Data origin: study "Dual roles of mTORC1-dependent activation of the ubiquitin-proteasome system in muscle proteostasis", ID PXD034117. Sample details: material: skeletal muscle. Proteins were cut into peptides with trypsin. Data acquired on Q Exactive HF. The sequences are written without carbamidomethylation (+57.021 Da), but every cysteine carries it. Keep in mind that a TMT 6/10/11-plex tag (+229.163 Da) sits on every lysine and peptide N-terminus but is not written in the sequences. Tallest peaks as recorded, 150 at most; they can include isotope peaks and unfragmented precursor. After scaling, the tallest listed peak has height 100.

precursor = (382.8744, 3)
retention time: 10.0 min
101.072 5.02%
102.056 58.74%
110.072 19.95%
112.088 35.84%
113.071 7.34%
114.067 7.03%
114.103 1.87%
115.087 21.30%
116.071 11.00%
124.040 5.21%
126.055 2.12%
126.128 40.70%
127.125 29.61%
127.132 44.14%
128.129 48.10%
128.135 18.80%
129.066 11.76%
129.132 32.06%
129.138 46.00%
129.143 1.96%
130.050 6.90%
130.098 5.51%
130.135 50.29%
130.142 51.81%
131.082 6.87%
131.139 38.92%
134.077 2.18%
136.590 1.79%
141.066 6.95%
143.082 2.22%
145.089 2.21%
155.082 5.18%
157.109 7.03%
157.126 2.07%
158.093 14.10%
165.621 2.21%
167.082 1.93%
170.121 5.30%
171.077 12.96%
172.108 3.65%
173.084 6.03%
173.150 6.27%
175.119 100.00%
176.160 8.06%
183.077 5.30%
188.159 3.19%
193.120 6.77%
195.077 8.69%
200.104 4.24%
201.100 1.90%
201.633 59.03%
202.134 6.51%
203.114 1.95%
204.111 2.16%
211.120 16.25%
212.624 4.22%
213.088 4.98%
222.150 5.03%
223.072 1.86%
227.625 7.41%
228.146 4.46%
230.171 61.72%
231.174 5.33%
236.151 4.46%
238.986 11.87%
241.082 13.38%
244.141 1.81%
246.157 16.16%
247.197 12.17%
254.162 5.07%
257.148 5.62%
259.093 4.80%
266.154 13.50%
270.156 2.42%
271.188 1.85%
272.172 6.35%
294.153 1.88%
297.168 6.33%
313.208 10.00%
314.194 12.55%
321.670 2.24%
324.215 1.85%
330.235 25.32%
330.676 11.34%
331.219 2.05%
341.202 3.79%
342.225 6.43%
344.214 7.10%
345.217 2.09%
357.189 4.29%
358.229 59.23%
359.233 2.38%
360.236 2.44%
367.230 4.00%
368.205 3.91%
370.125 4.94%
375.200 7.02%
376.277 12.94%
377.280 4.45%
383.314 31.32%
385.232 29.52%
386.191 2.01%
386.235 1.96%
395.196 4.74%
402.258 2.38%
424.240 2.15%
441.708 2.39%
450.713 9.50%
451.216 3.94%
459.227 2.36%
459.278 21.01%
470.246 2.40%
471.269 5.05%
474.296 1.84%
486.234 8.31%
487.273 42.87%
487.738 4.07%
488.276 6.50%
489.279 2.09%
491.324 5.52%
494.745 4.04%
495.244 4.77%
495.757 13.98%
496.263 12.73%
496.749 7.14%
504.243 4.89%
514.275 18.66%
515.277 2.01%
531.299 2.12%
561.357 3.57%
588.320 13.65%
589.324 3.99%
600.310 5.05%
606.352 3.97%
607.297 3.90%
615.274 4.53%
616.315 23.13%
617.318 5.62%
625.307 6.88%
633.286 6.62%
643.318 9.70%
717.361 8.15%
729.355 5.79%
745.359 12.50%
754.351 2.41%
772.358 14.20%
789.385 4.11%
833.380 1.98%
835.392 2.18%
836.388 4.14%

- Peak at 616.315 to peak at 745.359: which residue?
  The match is glutamate (E): gap 129.044, residue mass 129.043.

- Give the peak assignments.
  - 175.119: y1
- 230.171: intact tag
- 358.229: b1
- 201.633: y3++
- 102.056: imm(E)
- 130.142: reporter
- 130.135: reporter
- 128.129: reporter
- 129.138: reporter
- 127.132: reporter
- 487.273: b2
- 126.128: reporter
- 131.139: reporter
- 112.088: imm(R-NH3)
- 129.132: reporter
- 127.125: reporter
- 385.232: y3-NH3
- 330.235: a1
- 616.315: b3
- 459.278: a2
- 128.135: reporter
- 514.275: y4-NH3
- 772.358: y6-NH3
- 158.093: y1-NH3
- 588.320: a3
- 266.154: y4++
- 241.082: EE-H2O internal
- 314.194: y2-NH3
- 745.359: b4
- 330.676: y5++
- 313.208: y2-H2O
- 643.318: y5-NH3
- 486.234: EEAR internal
- 717.361: a4
- 157.109: y1-H2O
- 193.120: y3-NH3++
- 202.134: y3++ 13C
- 488.276: b2 13C
- 257.148: y4-H2O++
- 617.318: b3 13C
- 231.174: intact tag 13C
- 101.072: imm(Q)
- 259.093: EE internal
- 395.196: y6++
- 228.146: AR internal
- 357.189: EAR internal
- 789.385: y6
- 589.324: a3 13C
- 470.246: b2-NH3
- 402.258: y3
- 359.233: b1 13C
- 321.670: y5-H2O++
- 531.299: y4
- 489.279: b2 13C2
- 331.219: y2
- 386.191: y6-H2O++
- 515.277: y4-NH3 13C
- 386.235: y3-NH3 13C
- 129.143: reporter

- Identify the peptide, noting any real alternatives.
  QEEEARR
How sure: secure, 99%

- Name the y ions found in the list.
  y1, y2, y3, y4, y5 and y6.

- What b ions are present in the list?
  b1, b2, b3 and b4.